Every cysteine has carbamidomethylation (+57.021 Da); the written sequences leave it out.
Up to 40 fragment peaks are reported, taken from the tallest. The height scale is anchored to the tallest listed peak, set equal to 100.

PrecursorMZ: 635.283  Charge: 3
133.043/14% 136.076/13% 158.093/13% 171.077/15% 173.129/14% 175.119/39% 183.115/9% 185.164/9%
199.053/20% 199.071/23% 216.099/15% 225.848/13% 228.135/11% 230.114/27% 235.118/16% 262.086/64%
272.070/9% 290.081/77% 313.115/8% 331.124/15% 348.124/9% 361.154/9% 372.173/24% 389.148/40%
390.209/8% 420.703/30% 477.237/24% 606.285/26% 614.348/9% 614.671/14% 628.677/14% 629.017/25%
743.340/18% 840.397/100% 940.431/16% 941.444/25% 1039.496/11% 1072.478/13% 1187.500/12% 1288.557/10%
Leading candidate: CEVLNTDMTPHESNTR [99%]
Modified residues: only the fixed ones
Molecular formula: C75H122N24O30S2
Theoretical neutral mass: 1902.8200 Da
Share of listed intensity explained: 73%
From protein: Glutamine synthetase (OGH68_09730, A0ABY6I683)
Location: 78-93
Protein's organism: Streptomyces peucetius
Observed mass: 1902.827 Da
Specificity: one end was not made by the enzyme
Ions assigned: 133.04 [a1]; 158.09 [y1-NH3]; 175.12 [y1]; 216.10 [internal NT]; 228.14 [internal LN]; 235.12 [internal PH]; 262.09 [a2]; 272.07 [b2-H2O]; 290.08 [b2]; 313.12 [internal NTD-H2O]; 331.12 [internal NTD]; 348.12 [internal TDM]; 361.15 [a3]; 372.17 [y6^2]; 389.15 [b3]; 390.21 [y3]; 420.70 [y7^2]; 477.24 [y4]; 606.29 [y5]; 743.34 [y6]; 840.40 [y7]; 941.44 [y8]; 1072.48 [y9]; 1187.50 [y10]; 1288.56 [y11]

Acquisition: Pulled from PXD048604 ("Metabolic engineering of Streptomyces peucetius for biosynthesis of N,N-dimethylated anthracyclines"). The biological source of the sample is Streptomyces peucetius subsp. caesius. The protease here was trypsin. Instrument = Q Exactive HF; fragmentation = HCD.